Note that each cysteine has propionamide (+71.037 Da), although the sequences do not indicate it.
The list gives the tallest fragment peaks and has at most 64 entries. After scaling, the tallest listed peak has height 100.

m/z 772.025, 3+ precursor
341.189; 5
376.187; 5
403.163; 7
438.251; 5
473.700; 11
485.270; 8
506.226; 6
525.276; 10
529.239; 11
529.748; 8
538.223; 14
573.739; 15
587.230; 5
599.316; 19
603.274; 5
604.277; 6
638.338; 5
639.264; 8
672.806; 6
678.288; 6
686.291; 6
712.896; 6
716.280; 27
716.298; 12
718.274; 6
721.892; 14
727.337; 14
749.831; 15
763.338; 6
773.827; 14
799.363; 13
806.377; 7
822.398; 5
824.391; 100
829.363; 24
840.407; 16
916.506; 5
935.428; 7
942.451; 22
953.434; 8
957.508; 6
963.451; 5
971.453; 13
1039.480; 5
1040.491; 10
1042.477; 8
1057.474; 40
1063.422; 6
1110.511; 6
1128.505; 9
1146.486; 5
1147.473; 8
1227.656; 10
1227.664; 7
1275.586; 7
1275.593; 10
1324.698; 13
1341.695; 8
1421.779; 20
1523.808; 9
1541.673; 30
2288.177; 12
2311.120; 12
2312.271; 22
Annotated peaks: 341.189: y3 | 438.251: y4 | 525.276: y5 | 727.337: y7 | 824.391: y8 | 1039.480: y10 | 1110.511: y11 | 587.230: b4 | 716.280: b5 | 829.363: b6 | 942.451: b7 | 1057.474: b8 | 529.239: b8^2 | 1275.586: b10 | 806.377: y8-H2O | 935.428: y9-NH3 | 678.288: y13-NH3^2 | 672.806: b11-H2O^2 | 376.187: LDF internal
Top hit: HFCQEILDFASQPSDSPGHK [0.99]
Chemical formula: C101H148N28O33S
From protein: Trafficking protein particle complex subunit 10 (TRAPPC10, P48553)
Location: 558-577
Order taken from the database: H1-Q4, S11-Q12, S14-D15, G18-K20

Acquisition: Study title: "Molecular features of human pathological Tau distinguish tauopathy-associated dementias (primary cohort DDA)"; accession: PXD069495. Taxonomy: Homo sapiens. Conditions of this sample: material: cerebral cortex; clinical group: chronic traumatic encephalopathy; extract: sarkosyl-insoluble fraction. Proteolysis was carried out with trypsin. Instrument of acquisition: timsTOF Pro.